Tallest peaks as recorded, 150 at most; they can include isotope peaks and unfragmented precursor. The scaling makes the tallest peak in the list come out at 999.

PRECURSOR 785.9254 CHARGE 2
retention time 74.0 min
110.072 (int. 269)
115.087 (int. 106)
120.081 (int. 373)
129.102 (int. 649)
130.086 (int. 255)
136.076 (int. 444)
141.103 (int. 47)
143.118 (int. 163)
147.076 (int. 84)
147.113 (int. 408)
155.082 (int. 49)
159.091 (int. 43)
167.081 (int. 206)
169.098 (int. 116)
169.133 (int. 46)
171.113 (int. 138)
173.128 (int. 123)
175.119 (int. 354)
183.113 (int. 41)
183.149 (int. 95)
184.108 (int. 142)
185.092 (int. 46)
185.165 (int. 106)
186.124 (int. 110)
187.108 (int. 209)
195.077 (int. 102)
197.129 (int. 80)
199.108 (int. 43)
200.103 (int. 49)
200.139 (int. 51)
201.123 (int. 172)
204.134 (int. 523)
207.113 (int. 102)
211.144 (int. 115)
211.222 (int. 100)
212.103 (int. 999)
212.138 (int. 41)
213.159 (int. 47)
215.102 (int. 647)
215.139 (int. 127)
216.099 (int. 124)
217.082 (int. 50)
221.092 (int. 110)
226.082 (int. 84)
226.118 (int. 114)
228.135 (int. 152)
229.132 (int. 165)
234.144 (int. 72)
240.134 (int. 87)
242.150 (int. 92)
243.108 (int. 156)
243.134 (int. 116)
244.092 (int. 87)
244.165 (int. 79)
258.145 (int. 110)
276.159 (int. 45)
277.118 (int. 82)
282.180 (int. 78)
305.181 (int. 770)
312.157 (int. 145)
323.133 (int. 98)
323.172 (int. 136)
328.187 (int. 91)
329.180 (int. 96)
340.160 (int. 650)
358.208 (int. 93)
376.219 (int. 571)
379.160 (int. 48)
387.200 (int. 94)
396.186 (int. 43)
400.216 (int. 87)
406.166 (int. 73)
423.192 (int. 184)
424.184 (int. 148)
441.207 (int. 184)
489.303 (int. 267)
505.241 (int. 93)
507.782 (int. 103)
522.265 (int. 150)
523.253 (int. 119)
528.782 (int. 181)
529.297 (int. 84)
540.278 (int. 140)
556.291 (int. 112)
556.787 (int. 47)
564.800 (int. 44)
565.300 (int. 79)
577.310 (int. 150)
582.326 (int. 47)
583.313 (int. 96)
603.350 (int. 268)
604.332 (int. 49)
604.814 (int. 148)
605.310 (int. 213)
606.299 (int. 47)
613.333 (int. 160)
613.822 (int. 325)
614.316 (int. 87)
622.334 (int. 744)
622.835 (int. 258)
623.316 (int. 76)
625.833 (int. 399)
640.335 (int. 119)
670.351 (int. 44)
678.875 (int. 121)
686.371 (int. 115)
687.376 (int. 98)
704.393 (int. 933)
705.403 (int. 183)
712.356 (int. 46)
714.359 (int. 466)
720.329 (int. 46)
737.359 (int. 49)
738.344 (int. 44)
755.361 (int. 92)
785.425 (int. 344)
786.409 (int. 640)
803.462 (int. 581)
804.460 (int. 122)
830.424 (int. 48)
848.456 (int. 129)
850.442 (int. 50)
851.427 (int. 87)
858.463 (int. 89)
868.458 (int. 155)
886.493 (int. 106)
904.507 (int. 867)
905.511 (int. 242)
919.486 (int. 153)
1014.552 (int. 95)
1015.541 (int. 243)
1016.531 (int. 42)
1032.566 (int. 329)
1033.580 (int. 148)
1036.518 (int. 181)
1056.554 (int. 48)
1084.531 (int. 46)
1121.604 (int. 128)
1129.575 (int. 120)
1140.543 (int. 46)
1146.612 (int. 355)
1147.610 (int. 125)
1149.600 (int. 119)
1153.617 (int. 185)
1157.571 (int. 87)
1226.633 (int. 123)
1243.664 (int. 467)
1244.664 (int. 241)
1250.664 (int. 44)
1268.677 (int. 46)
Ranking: {"VDLPNQTVTNLATGK": "high"}
Mods: none | Molecular formula: C67H115N19O24 | Calculated mass: 1569.8362 Da | Bond coverage: 13 of 14 | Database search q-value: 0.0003
Peaks accounted for: 129.102 y1-H2O | 130.086 y1-NH3 | 147.113 y1 | 173.128 internal TV-CO | 183.113 internal TV-H2O | 183.149 internal LP-CO | 184.108 internal PN-CO | 186.124 y2-H2O | 187.108 a2 | 200.139 internal NL-CO | 201.123 internal TV | 204.134 y2 | 211.144 internal LP | 212.103 internal PN | 215.102 b2 | 216.099 internal TN | 228.135 internal NL | 243.108 internal NQ | 305.181 y3 | 328.187 b3 | 329.180 internal QTV | 340.160 internal PNQ | 358.208 y4-H2O | 376.219 y4 | 400.216 internal TNLA | 441.207 internal PNQT | 489.303 y5 | 507.782 y10-H2O++ | 540.278 internal PNQTV | 564.800 y11-H2O++ | 565.300 y11-NH3++ | 603.350 y6 | 613.333 y12-H2O++ | 613.822 y12-NH3++ | 622.334 y12++ | 622.835 y12++ iso1 | 678.875 y13++ | 704.393 y7 | 803.462 y8 | 804.460 y8 iso1 | 886.493 y9-H2O | 904.507 y9 | 905.511 y9 iso1 | 1014.552 y10-H2O | 1015.541 y10-NH3 | 1032.566 y10 | 1129.575 y11-NH3 | 1146.612 y11 | 1147.610 y11 iso1 | 1226.633 y12-NH3 | 1243.664 y12 | 1244.664 y12 iso1

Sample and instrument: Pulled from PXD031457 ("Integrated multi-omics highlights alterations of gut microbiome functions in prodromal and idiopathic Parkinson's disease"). Recorded for this sample: organism: human gut metagenome; material: feces. The proteins were cleaved with trypsin. Acquired on Q Exactive HF.